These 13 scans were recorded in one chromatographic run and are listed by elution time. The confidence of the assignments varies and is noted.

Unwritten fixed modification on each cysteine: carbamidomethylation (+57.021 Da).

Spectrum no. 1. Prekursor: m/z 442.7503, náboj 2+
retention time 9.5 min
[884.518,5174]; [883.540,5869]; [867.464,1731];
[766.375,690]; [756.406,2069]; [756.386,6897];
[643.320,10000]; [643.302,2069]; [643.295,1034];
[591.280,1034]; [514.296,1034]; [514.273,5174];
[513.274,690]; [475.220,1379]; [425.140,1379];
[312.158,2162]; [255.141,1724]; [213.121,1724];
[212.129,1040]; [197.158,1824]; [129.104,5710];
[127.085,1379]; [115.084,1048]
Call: KLEAGGGPR
ID confidence: 90%
Alternative assignments: none found
Elemental formula: C37H65N13O12 | Theoretical neutral mass: 883.4876 Da | Explained intensity: 33% | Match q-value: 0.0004 | Residues the ladder does not order: A4-R9
Ion assignments:
[884.518,5174] = ?; [883.540,5869] = ?; [867.464,1731] = ?;
[766.375,690] = ?; [756.406,2069] = y8; [756.386,6897] = ?;
[643.320,10000] = y7; [643.302,2069] = ?; [643.295,1034] = ?;
[591.280,1034] = ?; [514.296,1034] = ?; [514.273,5174] = y6;
[513.274,690] = ?; [475.220,1379] = ?; [425.140,1379] = ?;
[312.158,2162] = ?; [255.141,1724] = y2-NH3; [213.121,1724] = b4-NH3++;
[212.129,1040] = ?; [197.158,1824] = ?; [129.104,5710] = ?;
[127.085,1379] = ?; [115.084,1048] = ?

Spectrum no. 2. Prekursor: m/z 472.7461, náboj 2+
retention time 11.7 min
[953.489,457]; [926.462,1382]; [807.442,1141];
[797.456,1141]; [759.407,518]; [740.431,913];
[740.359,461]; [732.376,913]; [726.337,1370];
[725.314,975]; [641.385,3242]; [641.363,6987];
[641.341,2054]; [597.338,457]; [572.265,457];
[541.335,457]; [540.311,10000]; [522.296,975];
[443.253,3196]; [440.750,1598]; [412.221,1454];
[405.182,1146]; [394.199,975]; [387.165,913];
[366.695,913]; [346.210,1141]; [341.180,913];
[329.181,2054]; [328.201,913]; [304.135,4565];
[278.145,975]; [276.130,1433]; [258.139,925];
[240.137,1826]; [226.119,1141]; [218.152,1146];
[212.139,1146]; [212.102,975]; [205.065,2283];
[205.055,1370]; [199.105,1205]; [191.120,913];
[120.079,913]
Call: M[Oxidation]GVTPPQAK
ID confidence: 99%
Alternative assignments: none found
Elemental formula: C40H69N11O13S | Theoretical neutral mass: 943.4797 Da | Explained intensity: 54% | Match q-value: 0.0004 | Residues the ladder does not order: A8-K9
Ion assignments:
[953.489,457] = ?; [926.462,1382] = ?; [807.442,1141] = ?;
[797.456,1141] = y8; [759.407,518] = ?; [740.431,913] = y7;
[740.359,461] = ?; [732.376,913] = ?; [726.337,1370] = ?;
[725.314,975] = ?; [641.385,3242] = ?; [641.363,6987] = y6;
[641.341,2054] = ?; [597.338,457] = ?; [572.265,457] = ?;
[541.335,457] = ?; [540.311,10000] = y5; [522.296,975] = ?;
[443.253,3196] = ?; [440.750,1598] = prec-CH4SO++; [412.221,1454] = ?;
[405.182,1146] = b4; [394.199,975] = ?; [387.165,913] = b4-H2O;
[366.695,913] = ?; [346.210,1141] = y3; [341.180,913] = ?;
[329.181,2054] = y3-NH3; [328.201,913] = y3-H2O; [304.135,4565] = b3;
[278.145,975] = ?; [276.130,1433] = ?; [258.139,925] = ?;
[240.137,1826] = b3-CH4SO; [226.119,1141] = int(PQ); [218.152,1146] = y2;
[212.139,1146] = ?; [212.102,975] = ?; [205.065,2283] = b2;
[205.055,1370] = ?; [199.105,1205] = ?; [191.120,913] = ?;
[120.079,913] = ?

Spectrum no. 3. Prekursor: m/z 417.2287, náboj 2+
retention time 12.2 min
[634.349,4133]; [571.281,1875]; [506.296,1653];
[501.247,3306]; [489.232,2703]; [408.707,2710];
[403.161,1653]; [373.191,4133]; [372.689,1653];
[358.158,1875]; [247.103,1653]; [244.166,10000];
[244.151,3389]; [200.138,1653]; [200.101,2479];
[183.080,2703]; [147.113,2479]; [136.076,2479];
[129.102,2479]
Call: AQQYVPK
ID confidence: 98%
Alternative assignments: none found
Elemental formula: C38H60N10O11 | Theoretical neutral mass: 832.4443 Da | Explained intensity: 54% | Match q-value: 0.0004 | Residues the ladder does not order: A1-Q2, Y4-V5
Ion assignments:
[634.349,4133] = y5; [571.281,1875] = ?; [506.296,1653] = y4;
[501.247,3306] = ?; [489.232,2703] = ?; [408.707,2710] = ?;
[403.161,1653] = ?; [373.191,4133] = y6-NH3++; [372.689,1653] = ?;
[358.158,1875] = ?; [247.103,1653] = ?; [244.166,10000] = y2;
[244.151,3389] = ?; [200.138,1653] = ?; [200.101,2479] = b2;
[183.080,2703] = ?; [147.113,2479] = y1; [136.076,2479] = Y immonium;
[129.102,2479] = y1-H2O

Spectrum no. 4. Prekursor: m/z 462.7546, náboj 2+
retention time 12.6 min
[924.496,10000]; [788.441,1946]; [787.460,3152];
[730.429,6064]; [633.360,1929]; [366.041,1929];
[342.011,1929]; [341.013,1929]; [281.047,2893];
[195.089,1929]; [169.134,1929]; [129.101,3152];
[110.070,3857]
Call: HGPPVYVR
ID confidence: 90%
Alternative assignments: none found
Elemental formula: C43H65N13O10 | Theoretical neutral mass: 923.4977 Da | Explained intensity: 40% | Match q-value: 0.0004 | Residues the ladder does not order: P4-R8
Ion assignments:
[924.496,10000] = ?; [788.441,1946] = ?; [787.460,3152] = y7;
[730.429,6064] = y6; [633.360,1929] = y5; [366.041,1929] = ?;
[342.011,1929] = ?; [341.013,1929] = ?; [281.047,2893] = ?;
[195.089,1929] = b2; [169.134,1929] = ?; [129.101,3152] = ?;
[110.070,3857] = H immonium

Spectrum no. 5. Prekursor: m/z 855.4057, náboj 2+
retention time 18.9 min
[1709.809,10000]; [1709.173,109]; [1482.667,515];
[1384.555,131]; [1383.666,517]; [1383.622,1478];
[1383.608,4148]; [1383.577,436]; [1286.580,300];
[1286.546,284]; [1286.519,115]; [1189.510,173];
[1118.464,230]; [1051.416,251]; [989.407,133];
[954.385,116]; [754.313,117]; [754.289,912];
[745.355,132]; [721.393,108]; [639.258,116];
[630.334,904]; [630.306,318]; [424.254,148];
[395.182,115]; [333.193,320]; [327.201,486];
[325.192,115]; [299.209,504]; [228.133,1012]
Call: AGVVPPAEEDDPAEWK
ID confidence: 99%
Alternative assignments: none found
Elemental formula: C76H112N18O27 | Theoretical neutral mass: 1708.7944 Da | Explained intensity: 79% | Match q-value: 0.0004 | Residues the ladder does not order: A1-V3, E9-D10, P12-E14, W15-K16
Ion assignments:
[1709.809,10000] = prec; [1709.173,109] = ?; [1482.667,515] = y13;
[1384.555,131] = ?; [1383.666,517] = ?; [1383.622,1478] = ?;
[1383.608,4148] = y12; [1383.577,436] = ?; [1286.580,300] = ?;
[1286.546,284] = y11; [1286.519,115] = ?; [1189.510,173] = y10;
[1118.464,230] = y9; [1051.416,251] = ?; [989.407,133] = y8;
[954.385,116] = ?; [754.313,117] = ?; [754.289,912] = ?;
[745.355,132] = y6; [721.393,108] = b8; [639.258,116] = int(PPAEED);
[630.334,904] = y5; [630.306,318] = ?; [424.254,148] = b5;
[395.182,115] = ?; [333.193,320] = y2; [327.201,486] = b4;
[325.192,115] = ?; [299.209,504] = a4; [228.133,1012] = b3

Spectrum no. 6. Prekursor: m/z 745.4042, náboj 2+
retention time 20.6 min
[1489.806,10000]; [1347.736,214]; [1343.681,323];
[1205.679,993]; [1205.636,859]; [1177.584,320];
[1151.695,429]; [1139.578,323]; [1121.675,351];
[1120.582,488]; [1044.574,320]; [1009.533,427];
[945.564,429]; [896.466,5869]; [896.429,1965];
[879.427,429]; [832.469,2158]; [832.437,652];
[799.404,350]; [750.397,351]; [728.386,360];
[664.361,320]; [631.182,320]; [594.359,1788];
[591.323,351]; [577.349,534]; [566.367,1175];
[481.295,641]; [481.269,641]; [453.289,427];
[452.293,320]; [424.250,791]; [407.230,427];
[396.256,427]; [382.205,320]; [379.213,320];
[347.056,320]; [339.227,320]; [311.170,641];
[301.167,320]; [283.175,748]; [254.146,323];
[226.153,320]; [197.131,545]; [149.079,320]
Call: GIGGPVIPASAYLM[Oxidation]K
ID confidence: 99%
Alternative assignments: none found
Elemental formula: C68H112N16O19S | Theoretical neutral mass: 1488.8010 Da | Explained intensity: 56% | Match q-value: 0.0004 | Residues the ladder does not order: G1-G4, A9-Y12, L13-M14
Ion assignments:
[1489.806,10000] = prec; [1347.736,214] = ?; [1343.681,323] = b14;
[1205.679,993] = y11; [1205.636,859] = ?; [1177.584,320] = ?;
[1151.695,429] = ?; [1139.578,323] = ?; [1121.675,351] = ?;
[1120.582,488] = ?; [1044.574,320] = ?; [1009.533,427] = y9;
[945.564,429] = ?; [896.466,5869] = y8; [896.429,1965] = ?;
[879.427,429] = y8-NH3; [832.469,2158] = ?; [832.437,652] = ?;
[799.404,350] = y7; [750.397,351] = ?; [728.386,360] = ?;
[664.361,320] = y6-CH4SO; [631.182,320] = ?; [594.359,1788] = b7;
[591.323,351] = ?; [577.349,534] = ?; [566.367,1175] = ?;
[481.295,641] = ?; [481.269,641] = b6; [453.289,427] = ?;
[452.293,320] = ?; [424.250,791] = ?; [407.230,427] = y3;
[396.256,427] = ?; [382.205,320] = b5; [379.213,320] = ?;
[347.056,320] = ?; [339.227,320] = ?; [311.170,641] = int(GGPV);
[301.167,320] = ?; [283.175,748] = ?; [254.146,323] = ?;
[226.153,320] = ?; [197.131,545] = ?; [149.079,320] = ?

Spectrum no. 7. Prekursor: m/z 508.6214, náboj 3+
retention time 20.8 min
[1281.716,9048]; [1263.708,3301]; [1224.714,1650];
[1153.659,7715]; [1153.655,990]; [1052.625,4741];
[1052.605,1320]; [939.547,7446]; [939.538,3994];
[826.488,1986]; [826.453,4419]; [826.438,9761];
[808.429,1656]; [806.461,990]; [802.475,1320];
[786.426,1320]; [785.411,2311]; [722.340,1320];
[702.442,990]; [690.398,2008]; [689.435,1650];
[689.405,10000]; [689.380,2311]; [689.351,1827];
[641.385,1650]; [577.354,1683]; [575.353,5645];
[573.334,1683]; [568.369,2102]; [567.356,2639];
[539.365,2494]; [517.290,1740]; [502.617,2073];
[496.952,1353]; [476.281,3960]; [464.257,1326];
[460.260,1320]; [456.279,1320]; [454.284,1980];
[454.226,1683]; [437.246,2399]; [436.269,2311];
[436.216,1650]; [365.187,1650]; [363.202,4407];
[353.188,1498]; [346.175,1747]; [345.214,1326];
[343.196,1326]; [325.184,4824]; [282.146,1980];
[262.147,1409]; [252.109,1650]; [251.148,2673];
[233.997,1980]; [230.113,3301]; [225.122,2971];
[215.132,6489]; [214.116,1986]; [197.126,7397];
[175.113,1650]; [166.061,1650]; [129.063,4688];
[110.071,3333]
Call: EIGATIIHNVITSR
ID confidence: 99%
Alternative assignments: none found
Elemental formula: C66H114N20O21 | Theoretical neutral mass: 1522.8467 Da | Explained intensity: 47% | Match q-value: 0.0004 | Residues the ladder does not order: E1-I2, S13-R14
Ion assignments:
[1281.716,9048] = y12; [1263.708,3301] = y12-H2O; [1224.714,1650] = y11;
[1153.659,7715] = y10; [1153.655,990] = ?; [1052.625,4741] = y9;
[1052.605,1320] = ?; [939.547,7446] = ?; [939.538,3994] = y8;
[826.488,1986] = ?; [826.453,4419] = y7; [826.438,9761] = ?;
[808.429,1656] = y7-H2O; [806.461,990] = ?; [802.475,1320] = ?;
[786.426,1320] = ?; [785.411,2311] = ?; [722.340,1320] = ?;
[702.442,990] = ?; [690.398,2008] = ?; [689.435,1650] = ?;
[689.405,10000] = y6; [689.380,2311] = ?; [689.351,1827] = ?;
[641.385,1650] = ?; [577.354,1683] = ?; [575.353,5645] = y5;
[573.334,1683] = ?; [568.369,2102] = ?; [567.356,2639] = ?;
[539.365,2494] = ?; [517.290,1740] = ?; [502.617,2073] = prec-H2O+++;
[496.952,1353] = ?; [476.281,3960] = y4; [464.257,1326] = ?;
[460.260,1320] = ?; [456.279,1320] = ?; [454.284,1980] = ?;
[454.226,1683] = b5-H2O; [437.246,2399] = ?; [436.269,2311] = ?;
[436.216,1650] = ?; [365.187,1650] = ?; [363.202,4407] = y3;
[353.188,1498] = b4-H2O; [346.175,1747] = y3-NH3; [345.214,1326] = ?;
[343.196,1326] = int(IGAT); [325.184,4824] = ?; [282.146,1980] = b3-H2O;
[262.147,1409] = y2; [252.109,1650] = int(HN); [251.148,2673] = int(IH);
[233.997,1980] = ?; [230.113,3301] = int(GAT); [225.122,2971] = b2-H2O;
[215.132,6489] = ?; [214.116,1986] = ?; [197.126,7397] = ?;
[175.113,1650] = ?; [166.061,1650] = ?; [129.063,4688] = ?;
[110.071,3333] = H immonium

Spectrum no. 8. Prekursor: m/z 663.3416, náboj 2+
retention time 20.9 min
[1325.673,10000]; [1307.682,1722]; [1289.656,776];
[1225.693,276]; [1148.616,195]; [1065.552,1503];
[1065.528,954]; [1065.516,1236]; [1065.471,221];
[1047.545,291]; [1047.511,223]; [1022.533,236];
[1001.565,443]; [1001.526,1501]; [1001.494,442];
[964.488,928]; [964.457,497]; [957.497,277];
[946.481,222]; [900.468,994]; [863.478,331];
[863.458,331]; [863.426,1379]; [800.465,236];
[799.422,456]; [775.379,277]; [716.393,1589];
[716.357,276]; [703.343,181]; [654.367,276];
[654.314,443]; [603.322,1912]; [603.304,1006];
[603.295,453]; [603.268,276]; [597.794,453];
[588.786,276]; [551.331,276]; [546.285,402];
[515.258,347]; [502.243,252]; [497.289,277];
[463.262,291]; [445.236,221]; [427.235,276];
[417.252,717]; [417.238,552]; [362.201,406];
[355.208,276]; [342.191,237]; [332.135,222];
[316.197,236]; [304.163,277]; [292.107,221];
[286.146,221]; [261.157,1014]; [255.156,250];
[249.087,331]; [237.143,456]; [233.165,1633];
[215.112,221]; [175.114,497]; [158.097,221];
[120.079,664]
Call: LFTTM[Oxidation]LGELER
ID confidence: 99%
Alternative assignments: none found
Elemental formula: C58H96N14O19S | Theoretical neutral mass: 1324.6697 Da | Explained intensity: 55% | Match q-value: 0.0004 | Residues the ladder does not order: L1-F2, E10-R11
Ion assignments:
[1325.673,10000] = prec; [1307.682,1722] = ?; [1289.656,776] = ?;
[1225.693,276] = ?; [1148.616,195] = ?; [1065.552,1503] = ?;
[1065.528,954] = y9; [1065.516,1236] = ?; [1065.471,221] = ?;
[1047.545,291] = ?; [1047.511,223] = y9-H2O; [1022.533,236] = b9;
[1001.565,443] = ?; [1001.526,1501] = y9-CH4SO; [1001.494,442] = ?;
[964.488,928] = y8; [964.457,497] = ?; [957.497,277] = ?;
[946.481,222] = y8-H2O; [900.468,994] = ?; [863.478,331] = ?;
[863.458,331] = ?; [863.426,1379] = y7; [800.465,236] = ?;
[799.422,456] = ?; [775.379,277] = ?; [716.393,1589] = y6;
[716.357,276] = ?; [703.343,181] = ?; [654.367,276] = ?;
[654.314,443] = ?; [603.322,1912] = ?; [603.304,1006] = y5;
[603.295,453] = ?; [603.268,276] = ?; [597.794,453] = y10-H2O++;
[588.786,276] = ?; [551.331,276] = ?; [546.285,402] = y4;
[515.258,347] = ?; [502.243,252] = ?; [497.289,277] = ?;
[463.262,291] = b4; [445.236,221] = b4-H2O; [427.235,276] = ?;
[417.252,717] = y3; [417.238,552] = ?; [362.201,406] = b3;
[355.208,276] = ?; [342.191,237] = ?; [332.135,222] = ?;
[316.197,236] = ?; [304.163,277] = y2; [292.107,221] = ?;
[286.146,221] = y2-H2O; [261.157,1014] = b2; [255.156,250] = ?;
[249.087,331] = ?; [237.143,456] = ?; [233.165,1633] = a2;
[215.112,221] = ?; [175.114,497] = ?; [158.097,221] = ?;
[120.079,664] = F immonium

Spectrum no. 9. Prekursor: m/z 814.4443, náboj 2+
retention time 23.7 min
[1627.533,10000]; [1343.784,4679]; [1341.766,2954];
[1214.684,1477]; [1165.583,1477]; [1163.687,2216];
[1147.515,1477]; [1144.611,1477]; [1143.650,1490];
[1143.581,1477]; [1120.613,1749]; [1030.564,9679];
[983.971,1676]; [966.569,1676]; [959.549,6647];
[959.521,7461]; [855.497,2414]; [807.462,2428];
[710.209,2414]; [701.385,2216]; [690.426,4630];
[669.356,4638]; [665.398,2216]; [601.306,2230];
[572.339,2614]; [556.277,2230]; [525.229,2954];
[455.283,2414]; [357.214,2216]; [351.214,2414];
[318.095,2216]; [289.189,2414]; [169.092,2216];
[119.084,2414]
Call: LGDQALAPGDVFLVGR
ID confidence: 90%
Alternative assignments: none found
Elemental formula: C73H118N20O22 | Theoretical neutral mass: 1626.8730 Da | Explained intensity: 28% | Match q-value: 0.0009 | Residues the ladder does not order: L1-Q4, P8-D10, V11-R16
Ion assignments:
[1627.533,10000] = ?; [1343.784,4679] = ?; [1341.766,2954] = ?;
[1214.684,1477] = y12; [1165.583,1477] = ?; [1163.687,2216] = ?;
[1147.515,1477] = ?; [1144.611,1477] = ?; [1143.650,1490] = y11;
[1143.581,1477] = ?; [1120.613,1749] = ?; [1030.564,9679] = y10;
[983.971,1676] = ?; [966.569,1676] = ?; [959.549,6647] = ?;
[959.521,7461] = y9; [855.497,2414] = ?; [807.462,2428] = ?;
[710.209,2414] = ?; [701.385,2216] = ?; [690.426,4630] = y6;
[669.356,4638] = b7; [665.398,2216] = ?; [601.306,2230] = ?;
[572.339,2614] = ?; [556.277,2230] = ?; [525.229,2954] = ?;
[455.283,2414] = ?; [357.214,2216] = ?; [351.214,2414] = ?;
[318.095,2216] = ?; [289.189,2414] = ?; [169.092,2216] = ?;
[119.084,2414] = ?

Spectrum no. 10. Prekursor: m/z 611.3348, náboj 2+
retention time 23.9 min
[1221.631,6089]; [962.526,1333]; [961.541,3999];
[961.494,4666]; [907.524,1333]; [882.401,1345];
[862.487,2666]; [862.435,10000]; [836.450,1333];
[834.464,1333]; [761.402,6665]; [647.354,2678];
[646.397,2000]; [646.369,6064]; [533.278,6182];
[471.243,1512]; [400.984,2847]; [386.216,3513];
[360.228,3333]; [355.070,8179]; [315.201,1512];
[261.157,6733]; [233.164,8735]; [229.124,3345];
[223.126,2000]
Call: FIVTDIFPGGR
ID confidence: 99%
Alternative assignments: none found
Elemental formula: C58H88N14O15 | Theoretical neutral mass: 1220.6554 Da | Explained intensity: 58% | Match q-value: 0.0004 | Residues the ladder does not order: F1-I2, P8-R11
Ion assignments:
[1221.631,6089] = ?; [962.526,1333] = ?; [961.541,3999] = ?;
[961.494,4666] = y9; [907.524,1333] = ?; [882.401,1345] = ?;
[862.487,2666] = ?; [862.435,10000] = y8; [836.450,1333] = b7;
[834.464,1333] = ?; [761.402,6665] = y7; [647.354,2678] = ?;
[646.397,2000] = ?; [646.369,6064] = y6; [533.278,6182] = y5;
[471.243,1512] = ?; [400.984,2847] = ?; [386.216,3513] = y4;
[360.228,3333] = b3; [355.070,8179] = ?; [315.201,1512] = ?;
[261.157,6733] = b2; [233.164,8735] = a2; [229.124,3345] = ?;
[223.126,2000] = ?

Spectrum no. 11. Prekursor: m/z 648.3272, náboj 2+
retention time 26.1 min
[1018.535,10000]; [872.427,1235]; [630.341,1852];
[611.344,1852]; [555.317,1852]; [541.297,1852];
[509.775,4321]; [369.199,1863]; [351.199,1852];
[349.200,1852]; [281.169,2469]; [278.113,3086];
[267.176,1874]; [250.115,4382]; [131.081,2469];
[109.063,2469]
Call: NYPFYFGFLK
ID confidence: 60%
Alternative assignments: none found
Ion assignments:
[1018.535,10000] = y8; [872.427,1235] = ?; [630.341,1852] = ?;
[611.344,1852] = y5; [555.317,1852] = ?; [541.297,1852] = ?;
[509.775,4321] = y8++; [369.199,1863] = ?; [351.199,1852] = ?;
[349.200,1852] = ?; [281.169,2469] = ?; [278.113,3086] = b2;
[267.176,1874] = ?; [250.115,4382] = a2; [131.081,2469] = ?;
[109.063,2469] = ?

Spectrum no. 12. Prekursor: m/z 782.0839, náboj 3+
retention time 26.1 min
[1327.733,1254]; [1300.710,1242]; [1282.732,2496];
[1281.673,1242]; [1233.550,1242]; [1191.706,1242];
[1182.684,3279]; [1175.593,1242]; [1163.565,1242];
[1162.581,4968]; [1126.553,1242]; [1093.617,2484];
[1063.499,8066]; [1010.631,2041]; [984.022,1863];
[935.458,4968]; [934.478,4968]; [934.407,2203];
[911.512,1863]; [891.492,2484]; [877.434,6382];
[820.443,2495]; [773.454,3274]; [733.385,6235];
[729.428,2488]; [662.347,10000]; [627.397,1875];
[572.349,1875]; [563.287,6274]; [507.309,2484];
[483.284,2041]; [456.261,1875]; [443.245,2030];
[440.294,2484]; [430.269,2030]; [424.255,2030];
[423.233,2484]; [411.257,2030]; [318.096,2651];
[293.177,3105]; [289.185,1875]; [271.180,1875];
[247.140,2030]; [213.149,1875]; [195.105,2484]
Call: VLGGIDVGSLVTAVEGGSAVTTGER
ID confidence: 90%
Alternative assignments: none found
Elemental formula: C99H170N28O37 | Theoretical neutral mass: 2343.2282 Da | Explained intensity: 41% | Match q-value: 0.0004 | Residues the ladder does not order: V1-I5, D6-L10, V11-A13, E15-G16, G17-S18, T21-R25
Ion assignments:
[1327.733,1254] = ?; [1300.710,1242] = ?; [1282.732,2496] = ?;
[1281.673,1242] = ?; [1233.550,1242] = ?; [1191.706,1242] = ?;
[1182.684,3279] = b13; [1175.593,1242] = ?; [1163.565,1242] = ?;
[1162.581,4968] = y12; [1126.553,1242] = ?; [1093.617,2484] = b12-H2O;
[1063.499,8066] = y11; [1010.631,2041] = ?; [984.022,1863] = ?;
[935.458,4968] = ?; [934.478,4968] = ?; [934.407,2203] = ?;
[911.512,1863] = b10; [891.492,2484] = ?; [877.434,6382] = y9;
[820.443,2495] = ?; [773.454,3274] = ?; [733.385,6235] = y7;
[729.428,2488] = ?; [662.347,10000] = y6; [627.397,1875] = ?;
[572.349,1875] = ?; [563.287,6274] = y5; [507.309,2484] = ?;
[483.284,2041] = ?; [456.261,1875] = ?; [443.245,2030] = ?;
[440.294,2484] = b5; [430.269,2030] = ?; [424.255,2030] = ?;
[423.233,2484] = ?; [411.257,2030] = ?; [318.096,2651] = ?;
[293.177,3105] = ?; [289.185,1875] = ?; [271.180,1875] = ?;
[247.140,2030] = ?; [213.149,1875] = ?; [195.105,2484] = ?

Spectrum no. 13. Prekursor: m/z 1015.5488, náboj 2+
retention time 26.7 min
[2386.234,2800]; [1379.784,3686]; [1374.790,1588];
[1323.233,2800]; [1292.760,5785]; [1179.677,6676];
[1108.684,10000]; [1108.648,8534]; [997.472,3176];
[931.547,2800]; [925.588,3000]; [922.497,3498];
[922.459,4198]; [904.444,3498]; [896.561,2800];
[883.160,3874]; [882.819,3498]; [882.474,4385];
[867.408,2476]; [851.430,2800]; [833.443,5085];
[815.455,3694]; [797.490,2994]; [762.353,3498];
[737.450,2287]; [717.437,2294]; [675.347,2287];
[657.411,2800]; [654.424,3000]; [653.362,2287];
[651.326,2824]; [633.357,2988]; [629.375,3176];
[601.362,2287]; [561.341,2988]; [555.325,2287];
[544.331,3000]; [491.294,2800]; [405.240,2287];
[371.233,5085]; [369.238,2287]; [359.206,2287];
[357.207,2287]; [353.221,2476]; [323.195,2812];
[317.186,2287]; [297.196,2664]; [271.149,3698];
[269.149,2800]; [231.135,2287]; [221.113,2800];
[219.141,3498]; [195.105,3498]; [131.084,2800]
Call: FEVGFASLAPDLEVLAPVR
ID confidence: 90%
Alternative assignments: none found
Elemental formula: C95H148N22O27 | Theoretical neutral mass: 2029.0884 Da | Explained intensity: 27% | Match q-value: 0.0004 | Residues the ladder does not order: F1-A6, P10-D11, L12-E13, V14-A16, P17-R19
Ion assignments:
[2386.234,2800] = ?; [1379.784,3686] = y13; [1374.790,1588] = ?;
[1323.233,2800] = ?; [1292.760,5785] = y12; [1179.677,6676] = y11;
[1108.684,10000] = ?; [1108.648,8534] = y10; [997.472,3176] = ?;
[931.547,2800] = ?; [925.588,3000] = ?; [922.497,3498] = ?;
[922.459,4198] = b9; [904.444,3498] = b9-H2O; [896.561,2800] = y8;
[883.160,3874] = ?; [882.819,3498] = ?; [882.474,4385] = ?;
[867.408,2476] = ?; [851.430,2800] = b8; [833.443,5085] = ?;
[815.455,3694] = ?; [797.490,2994] = ?; [762.353,3498] = ?;
[737.450,2287] = ?; [717.437,2294] = ?; [675.347,2287] = ?;
[657.411,2800] = ?; [654.424,3000] = y6; [653.362,2287] = ?;
[651.326,2824] = b6; [633.357,2988] = ?; [629.375,3176] = ?;
[601.362,2287] = ?; [561.341,2988] = ?; [555.325,2287] = ?;
[544.331,3000] = ?; [491.294,2800] = ?; [405.240,2287] = ?;
[371.233,5085] = y3; [369.238,2287] = ?; [359.206,2287] = ?;
[357.207,2287] = ?; [353.221,2476] = ?; [323.195,2812] = ?;
[317.186,2287] = ?; [297.196,2664] = ?; [271.149,3698] = ?;
[269.149,2800] = ?; [231.135,2287] = ?; [221.113,2800] = ?;
[219.141,3498] = ?; [195.105,3498] = ?; [131.084,2800] = ?

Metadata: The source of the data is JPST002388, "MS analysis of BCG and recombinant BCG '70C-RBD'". Experimental condition: organism: Mycobacterium bovis BCG; medium: Sauton medium; extract: SDS-PAGE gel band, in-gel trypsin digest. The digesting enzyme was trypsin. Instrument of acquisition: TripleTOF 5600.